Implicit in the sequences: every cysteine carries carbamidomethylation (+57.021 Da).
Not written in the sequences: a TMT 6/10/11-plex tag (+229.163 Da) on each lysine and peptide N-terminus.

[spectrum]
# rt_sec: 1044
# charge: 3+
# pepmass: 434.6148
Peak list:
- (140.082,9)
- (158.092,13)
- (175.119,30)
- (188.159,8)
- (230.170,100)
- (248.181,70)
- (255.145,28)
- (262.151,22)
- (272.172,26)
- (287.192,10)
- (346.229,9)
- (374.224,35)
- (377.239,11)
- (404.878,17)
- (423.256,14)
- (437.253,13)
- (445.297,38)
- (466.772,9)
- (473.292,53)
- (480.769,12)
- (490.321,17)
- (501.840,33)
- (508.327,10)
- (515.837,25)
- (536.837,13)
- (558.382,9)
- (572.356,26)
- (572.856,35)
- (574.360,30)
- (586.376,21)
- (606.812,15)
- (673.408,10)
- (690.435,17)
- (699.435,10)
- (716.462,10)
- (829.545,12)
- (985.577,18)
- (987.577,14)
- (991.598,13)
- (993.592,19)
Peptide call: GSVLSKPR
How sure: very strong, 99%
Runners-up: none
Error: -0.5 ppm | Intensity explained: 51%
Identified fragments: intact tag (230.170) | b3 (473.292) | a3 (445.297) | b2 (374.224) | y1 (175.119) | y2-NH3 (255.145) | y2 (272.172) | b6^2+ (515.837) | b4 (586.376) | y1-NH3 (158.092) | y5 (829.545) | y7^2+ (508.327) | y4-NH3 (699.435) | y4 (716.462) | b1 (287.192) | b5 (673.408) | a4 (558.382) | a2 (346.229)

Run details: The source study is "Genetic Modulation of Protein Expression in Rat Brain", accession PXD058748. The sample comes from Rattus norvegicus. Sample details: material: whole brain. Protease used: trypsin. Spectra were acquired by HCD fragmentation; the instrument was Orbitrap Fusion.